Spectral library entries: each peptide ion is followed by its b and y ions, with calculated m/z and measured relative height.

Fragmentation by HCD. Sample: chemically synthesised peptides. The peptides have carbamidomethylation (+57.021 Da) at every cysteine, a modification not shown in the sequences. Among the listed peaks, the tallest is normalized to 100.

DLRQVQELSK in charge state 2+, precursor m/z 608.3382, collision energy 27
(147.113,20) [y1]
(229.118,1) [b2]
(234.145,25) [y2]
(347.229,11) [y3]
(370.706,2) [b6++]
(385.219,2) [b3]
(435.227,9) [b7++]
(476.271,5) [y4]
(491.769,2) [b8++]
(494.283,3) [y8++]
(513.278,1) [b4]
(535.285,5) [b9++]
(550.825,100) [y9++]
(604.330,3) [y5]
(612.346,6) [b5]
(740.405,8) [b6]
(831.457,2) [y7]
(869.448,19) [b7]
(982.532,17) [b8]
(1069.564,10) [b9]

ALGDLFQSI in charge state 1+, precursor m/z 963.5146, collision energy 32
(132.102,10) [y1]
(185.128,32) [b2]
(219.134,4) [y2]
(242.150,8) [b3]
(347.193,8) [y3]
(357.177,100) [b4]
(470.261,33) [b5]
(494.261,5) [y4]
(617.329,17) [b6]
(745.388,4) [b7]
(832.420,3) [b8]

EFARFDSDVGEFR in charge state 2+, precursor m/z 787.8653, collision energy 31
(175.119,33) [y1]
(277.118,8) [b2]
(322.187,71) [y2]
(504.257,11) [b4]
(508.251,9) [y4]
(607.320,100) [y5]
(723.344,37) [y12++]
(766.352,42) [b6]
(809.379,35) [y7]
(924.406,16) [y8]
(968.411,71) [b8]
(1067.479,8) [b9]
(1071.474,22) [y9]
(1124.501,8) [b10]
(1253.543,35) [b11]
(1400.612,6) [b12]

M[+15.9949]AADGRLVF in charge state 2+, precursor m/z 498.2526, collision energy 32
(166.086,37) [y1]
(219.080,42) [b2]
(290.117,14) [b3]
(366.179,8) [b7++]
(405.144,4) [b4]
(591.361,54) [y5]
(618.266,3) [b6]
(706.388,61) [y6]
(731.350,9) [b7]
(777.425,100) [y7]
(830.419,7) [b8]
(848.462,35) [y8]

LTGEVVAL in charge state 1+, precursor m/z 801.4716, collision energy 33
(203.139,17) [y2]
(215.139,48) [b2]
(272.160,10) [b3]
(401.203,100) [b4]
(500.271,95) [b5]
(599.340,23) [b6]
(670.377,12) [b7]

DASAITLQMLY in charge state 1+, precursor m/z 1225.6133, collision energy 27
(274.103,1) [b3]
(295.165,2) [y2]
(345.140,18) [b4]
(426.206,3) [y3]
(458.225,29) [b5]
(554.264,12) [y4]
(559.272,35) [b6]
(667.348,6) [y5]
(672.356,31) [b7]
(768.396,7) [y6]
(800.415,48) [b8]
(881.480,2) [y7]
(931.455,100) [b9]
(1044.539,25) [b10]

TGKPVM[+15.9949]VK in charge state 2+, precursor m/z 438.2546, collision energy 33
(147.113,8) [y1]
(159.076,5) [b2]
(246.181,5) [y2]
(287.171,5) [b3]
(295.173,6) [y5++]
(315.668,1) [b6++]
(359.220,8) [y6++]
(387.731,3) [y7++]
(393.217,15) [y3]
(483.293,2) [b5]
(492.285,6) [y4]
(589.338,100) [y5]
(630.328,3) [b6]
(717.433,4) [y6]
(774.454,4) [y7]

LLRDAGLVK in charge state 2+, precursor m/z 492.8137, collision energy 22
(147.113,92) [y1]
(246.181,31) [y2]
(419.761,8) [b8++]
(487.324,54) [y5]
(498.303,62) [b4]
(739.446,62) [b7]
(838.515,100) [b8]

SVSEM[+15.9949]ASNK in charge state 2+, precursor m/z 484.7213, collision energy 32
(147.113,4) [y1]
(187.108,39) [b2]
(261.156,7) [y2]
(274.140,3) [b3]
(348.188,11) [y3]
(391.671,6) [y7++]
(419.225,11) [y4]
(566.260,18) [y5]
(695.303,9) [y6]
(782.335,100) [y7]

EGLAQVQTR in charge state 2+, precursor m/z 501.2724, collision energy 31
(175.119,23) [y1]
(187.071,29) [b2]
(276.167,21) [y2]
(300.155,20) [b3]
(316.180,6) [y5++]
(351.698,9) [y6++]
(371.193,5) [b4]
(404.225,57) [y3]
(408.240,3) [y7++]
(499.251,3) [b5]
(503.294,100) [y4]
(598.320,1) [b6]
(631.352,90) [y5]
(702.389,91) [y6]
(815.473,7) [y7]
(872.495,5) [y8]

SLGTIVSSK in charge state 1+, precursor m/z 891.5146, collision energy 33
(147.113,16) [y1]
(201.123,37) [b2]
(234.145,28) [y2]
(258.145,20) [b3]
(321.177,100) [y3]
(359.193,99) [b4]
(420.245,92) [y4]
(472.277,33) [b5]
(533.329,29) [y5]
(571.345,11) [b6]
(634.377,12) [y6]
(658.377,7) [b7]
(691.398,40) [y7]

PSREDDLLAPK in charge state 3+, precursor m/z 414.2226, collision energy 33
(147.113,23) [y1]
(185.092,2) [b2]
(214.647,1) [y4++]
(244.166,100) [y2]
(293.135,10) [b5++]
(315.203,23) [y3]
(341.193,2) [b3]
(350.648,66) [b6++]
(407.190,11) [b7++]
(428.287,10) [y4]
(463.733,2) [b8++]
(470.236,2) [b4]
(528.788,1) [y9++]
(541.371,3) [y5]
(572.304,20) [y10++]
(585.263,6) [b5]
(656.398,1) [y6]
(700.290,54) [b6]
(813.374,46) [b7]
(926.458,10) [b8]
(997.495,3) [b9]